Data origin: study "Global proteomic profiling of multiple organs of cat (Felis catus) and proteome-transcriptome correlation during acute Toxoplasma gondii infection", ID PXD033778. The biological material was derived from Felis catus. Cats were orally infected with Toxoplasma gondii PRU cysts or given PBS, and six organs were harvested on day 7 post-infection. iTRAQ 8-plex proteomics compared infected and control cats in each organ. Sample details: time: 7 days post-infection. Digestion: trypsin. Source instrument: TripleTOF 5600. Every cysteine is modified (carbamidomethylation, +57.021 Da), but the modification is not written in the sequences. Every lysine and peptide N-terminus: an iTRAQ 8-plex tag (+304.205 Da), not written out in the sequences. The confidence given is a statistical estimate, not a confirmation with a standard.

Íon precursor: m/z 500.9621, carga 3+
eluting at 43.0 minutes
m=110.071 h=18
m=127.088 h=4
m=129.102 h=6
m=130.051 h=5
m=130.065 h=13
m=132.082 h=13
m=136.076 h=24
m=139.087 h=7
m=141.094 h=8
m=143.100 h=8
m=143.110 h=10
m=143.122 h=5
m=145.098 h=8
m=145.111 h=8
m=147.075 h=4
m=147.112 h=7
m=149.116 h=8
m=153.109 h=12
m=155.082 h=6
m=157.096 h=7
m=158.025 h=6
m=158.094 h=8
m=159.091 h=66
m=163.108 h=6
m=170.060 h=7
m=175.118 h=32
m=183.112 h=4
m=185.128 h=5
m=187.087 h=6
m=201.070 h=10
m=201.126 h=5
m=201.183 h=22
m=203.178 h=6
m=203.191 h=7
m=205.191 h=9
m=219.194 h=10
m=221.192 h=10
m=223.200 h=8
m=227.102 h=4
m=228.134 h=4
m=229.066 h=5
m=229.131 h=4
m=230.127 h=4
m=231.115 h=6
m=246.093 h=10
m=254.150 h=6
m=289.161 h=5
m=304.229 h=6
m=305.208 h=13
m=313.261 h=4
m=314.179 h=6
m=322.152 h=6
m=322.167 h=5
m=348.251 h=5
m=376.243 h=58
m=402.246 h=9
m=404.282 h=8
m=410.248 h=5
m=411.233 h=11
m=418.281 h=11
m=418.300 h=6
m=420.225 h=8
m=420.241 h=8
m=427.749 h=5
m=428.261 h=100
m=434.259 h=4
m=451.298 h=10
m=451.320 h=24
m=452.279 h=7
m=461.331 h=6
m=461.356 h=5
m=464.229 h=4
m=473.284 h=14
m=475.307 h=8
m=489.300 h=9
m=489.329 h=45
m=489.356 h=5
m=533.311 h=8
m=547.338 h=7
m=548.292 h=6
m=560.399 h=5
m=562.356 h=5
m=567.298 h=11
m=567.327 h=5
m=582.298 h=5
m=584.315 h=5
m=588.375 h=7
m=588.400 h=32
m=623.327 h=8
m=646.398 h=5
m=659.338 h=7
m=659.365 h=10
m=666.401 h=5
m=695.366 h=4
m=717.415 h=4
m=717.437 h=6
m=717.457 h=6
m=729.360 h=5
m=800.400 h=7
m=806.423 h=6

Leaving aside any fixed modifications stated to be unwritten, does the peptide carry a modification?
Negative.

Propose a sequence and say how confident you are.
ALVLAWDPGVR (99%)

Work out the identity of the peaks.
- 428.261: y4
- 159.091: Imm-W
- 376.243: b1
- 489.329: b2
- 588.400: b3
- 175.118: y1
- 305.208: tag ion
- 411.233: y4-NH3
- 158.094: y1-NH3
- 800.400: y7
- 254.150: PGV internal
- 461.331: a2
- 314.179: y3-NH3
- 560.399: a3
- 410.248: y4-H2O
- 729.360: y6
- 348.251: a1